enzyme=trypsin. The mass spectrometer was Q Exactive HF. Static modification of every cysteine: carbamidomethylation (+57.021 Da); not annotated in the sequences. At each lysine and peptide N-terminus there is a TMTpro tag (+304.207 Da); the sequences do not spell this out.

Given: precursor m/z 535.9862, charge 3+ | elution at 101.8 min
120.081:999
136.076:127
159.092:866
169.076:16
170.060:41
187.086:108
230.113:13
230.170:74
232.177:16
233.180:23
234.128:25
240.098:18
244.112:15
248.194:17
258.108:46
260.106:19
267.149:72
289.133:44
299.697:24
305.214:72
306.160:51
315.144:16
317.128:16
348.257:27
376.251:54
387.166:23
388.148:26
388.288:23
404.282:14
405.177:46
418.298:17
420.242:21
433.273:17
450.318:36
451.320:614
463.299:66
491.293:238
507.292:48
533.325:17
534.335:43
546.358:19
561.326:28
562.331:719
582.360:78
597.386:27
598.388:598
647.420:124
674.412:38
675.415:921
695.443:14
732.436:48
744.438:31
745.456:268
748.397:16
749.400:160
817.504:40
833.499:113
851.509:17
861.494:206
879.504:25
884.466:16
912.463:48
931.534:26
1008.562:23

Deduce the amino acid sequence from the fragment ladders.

Neutral precursor mass: 1604.937 Da, from m/z 535.9862 at charge 3+.

Take water plus a proton (19.018) as the start and read the y series from the C-terminus:
y1 451.320: +432.302 = K(+304.21)
y2 598.388: +147.068 = F
y3 745.456: +147.068 = F
y4 931.534: +186.078 = W
End of the y ladder to MH+: 674.41 = an unresolved gap

b series, N-terminal end first, starting from the mass of a proton (1.007):
b1 491.293: +490.286 = W with the terminal +304.21
b2 562.331: +71.038 = A
b3 675.415: +113.084 = L/I
b4 861.494: +186.079 = W
b5 1008.562: +147.068 = F
How far from the last b ion to MH+ minus water? 579.37 = possibly F + K(+304.21) (order not shown)

Peptide: WALWFFK | calculated mass: 1604.936 Da. These steps cannot tell L from I.

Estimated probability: 99%
Explained peaks: 120.081 -> imm. F, 159.092 -> imm. W, 299.697 -> y2^2, 305.214 -> intact tag, 451.320 -> y1, 463.299 -> a1, 491.293 -> b1, 534.335 -> a2, 562.331 -> b2, 598.388 -> y2, 647.420 -> a3, 675.415 -> b3, 745.456 -> y3, 833.499 -> a4, 861.494 -> b4, 931.534 -> y4, 1008.562 -> b5